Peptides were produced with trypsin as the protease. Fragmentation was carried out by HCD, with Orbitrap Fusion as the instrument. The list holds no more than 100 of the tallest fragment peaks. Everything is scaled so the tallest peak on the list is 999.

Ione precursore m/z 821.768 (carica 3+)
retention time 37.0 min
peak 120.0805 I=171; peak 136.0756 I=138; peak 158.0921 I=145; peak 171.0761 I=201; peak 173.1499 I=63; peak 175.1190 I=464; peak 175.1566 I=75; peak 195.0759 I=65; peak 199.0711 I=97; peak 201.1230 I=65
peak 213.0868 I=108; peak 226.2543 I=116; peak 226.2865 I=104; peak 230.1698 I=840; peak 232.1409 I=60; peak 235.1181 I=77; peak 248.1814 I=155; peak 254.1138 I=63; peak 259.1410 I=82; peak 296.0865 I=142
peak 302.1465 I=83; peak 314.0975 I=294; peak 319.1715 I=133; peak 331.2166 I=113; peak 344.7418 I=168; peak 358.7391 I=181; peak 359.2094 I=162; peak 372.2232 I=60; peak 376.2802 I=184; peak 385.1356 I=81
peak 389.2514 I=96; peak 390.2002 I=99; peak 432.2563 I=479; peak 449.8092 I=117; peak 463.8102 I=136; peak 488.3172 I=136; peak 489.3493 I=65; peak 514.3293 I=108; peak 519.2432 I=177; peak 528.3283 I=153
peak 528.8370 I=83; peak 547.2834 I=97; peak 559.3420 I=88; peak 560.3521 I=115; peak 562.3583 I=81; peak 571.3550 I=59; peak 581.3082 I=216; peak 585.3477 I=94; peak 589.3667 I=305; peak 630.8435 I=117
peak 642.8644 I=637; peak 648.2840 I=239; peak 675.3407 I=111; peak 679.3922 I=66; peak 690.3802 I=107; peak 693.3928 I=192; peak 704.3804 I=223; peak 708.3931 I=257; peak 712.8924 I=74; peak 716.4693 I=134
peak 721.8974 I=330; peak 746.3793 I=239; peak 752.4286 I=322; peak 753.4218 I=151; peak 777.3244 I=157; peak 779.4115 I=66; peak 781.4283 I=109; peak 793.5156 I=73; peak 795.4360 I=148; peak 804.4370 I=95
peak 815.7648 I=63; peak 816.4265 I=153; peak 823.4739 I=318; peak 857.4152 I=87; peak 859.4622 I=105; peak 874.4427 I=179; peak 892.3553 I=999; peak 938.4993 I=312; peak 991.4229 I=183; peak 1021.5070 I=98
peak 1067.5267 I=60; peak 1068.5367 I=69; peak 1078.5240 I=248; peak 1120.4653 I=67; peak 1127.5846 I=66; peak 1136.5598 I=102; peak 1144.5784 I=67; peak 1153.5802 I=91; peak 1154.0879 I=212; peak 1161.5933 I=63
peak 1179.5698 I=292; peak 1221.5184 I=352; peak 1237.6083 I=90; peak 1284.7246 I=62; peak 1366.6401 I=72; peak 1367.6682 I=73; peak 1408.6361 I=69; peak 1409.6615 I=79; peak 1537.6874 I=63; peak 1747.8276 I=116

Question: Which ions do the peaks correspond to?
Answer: {"cleaved tag": 230.1698, "b7^2+": 642.8644, "y4": 432.2563, "y1": 175.1190, "b9^2+": 721.8974, "y11": 1179.5698, "y10": 1078.5240, "y7": 746.3793, "b8^2+": 693.3928, "b2^2+": 358.7391, "y8": 874.4427, "Imm-F": 120.0805, "b1": 359.2094, "b5^2+": 528.3283, "b10^2+": 795.4360, "y1-17": 158.0921, "b4^2+": 463.8102, "b2": 716.4693, "y3": 319.1715, "y16": 1747.8276, "a1": 331.2166, "y6": 675.3407, "b11^2+": 859.4622, "y9": 1021.5070, "y5": 547.2834, "b6^2+": 585.3477, "y8-17": 857.4152, "y3-17": 302.1465, "b9-18^2+": 712.8924, "y13": 1408.6361, "y14": 1537.6874, "prec-18^3+": 815.7648, "b7": 1284.7246, "y2": 232.1409}

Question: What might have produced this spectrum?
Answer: [+229.1629]-EK[+229.1629]PLENDTGFQAQDISGR
Confidence in the match: high

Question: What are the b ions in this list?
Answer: b1, b2, b4, b5, b6, b7, b8, b9, b10 and b11.

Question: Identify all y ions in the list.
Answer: y1, y2, y3, y4, y5, y6, y7, y8, y9, y10, y11, y13, y14 and y16.